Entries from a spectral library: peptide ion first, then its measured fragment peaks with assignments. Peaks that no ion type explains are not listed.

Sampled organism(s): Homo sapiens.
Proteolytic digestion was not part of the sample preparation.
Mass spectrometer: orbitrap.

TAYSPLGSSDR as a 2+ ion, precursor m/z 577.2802
86.097, int 3 immonium L/I
136.076, int 34 immonium Y
145.097, int 19 a2
173.092, int 19 b2
175.120, int 8 y1
183.150, int 3 int(PL-28)
185.093, int 2 int(SP)
211.144, int 2 int(PL)
223.108, int 4 int(YS-28)
251.103, int 8 int(YS)
318.144, int 1 b3-18
322.140, int 1 int(AYS)
336.155, int 8 b3
377.180, int 1 y3
400.698, int 2 y8-18(2+)
405.177, int 2 b4-18
423.189, int 3 b4
464.211, int 2 y4
521.231, int 17 y5
634.317, int 9 y6
713.358, int 1 y7-18
714.349, int 2 y7-17
731.369, int 100 y7
800.388, int 2 y8-18
801.379, int 1 y8-17
818.401, int 42 y8
963.448, int 4 y9-18
981.460, int 35 y9
1052.498, int 1 y10
Posterior probability: 99%

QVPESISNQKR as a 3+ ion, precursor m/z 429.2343
101.072, int 5 a1
102.056, int 2 immonium E
112.087, int 2 immonium R-17
173.129, int 5 int(SI-28)
175.120, int 12 y1
183.113, int 34 int(SI-18)
199.108, int 17 int(PE-28)
200.140, int 34 a2
201.123, int 2 int(SI)
210.124, int 9 b2-18
211.108, int 3 b2-17
217.081, int 2 int(ES)
227.103, int 16 int(PE)
228.134, int 6 b2
296.124, int 3 int(PES-18)
303.214, int 3 y2
314.135, int 10 int(PES)
316.678, int 4 y5(2+)
373.219, int 3 y6(2+)
416.736, int 11 y7(2+)
423.232, int 4 precursor-18(3+)
427.218, int 1 int(PESI)
431.271, int 3 y3
436.219, int 1 b4-18
523.254, int 4 b5-18
528.287, int 2 y4-17
545.319, int 8 y4
615.321, int 5 y5-17
632.348, int 34 y5
745.428, int 8 y6
815.436, int 2 y7-17
832.465, int 39 y7
943.488, int 15 y8-18
961.506, int 30 y8
1040.552, int 15 y9-18
1058.559, int 100 y9
Posterior probability: 99%

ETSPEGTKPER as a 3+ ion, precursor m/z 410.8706
102.056, int 12 a1
157.097, int 15 int(SP-28)
167.081, int 9 int(SP-18)
175.119, int 23 y1
185.092, int 38 int(SP)
199.108, int 20 int(PE-28)
201.110, int 13 y3(2+)
203.103, int 7 a2
213.087, int 12 b2-18
227.103, int 17 int(PE)
230.149, int 3 int(TK)
296.123, int 6 int(SPE-18)
304.160, int 3 y2
314.134, int 3 int(SPE)
334.173, int 6 y9(3+)
385.170, int 3 int(PEGT)
401.215, int 64 y3
513.264, int 3 int(PEGTK)
529.309, int 10 y4
630.351, int 6 y5
687.378, int 100 y6
798.407, int 47 y7-18
816.421, int 91 y7
895.461, int 28 y8-18
982.499, int 18 y9-18
1000.506, int 75 y9
Posterior probability: 99%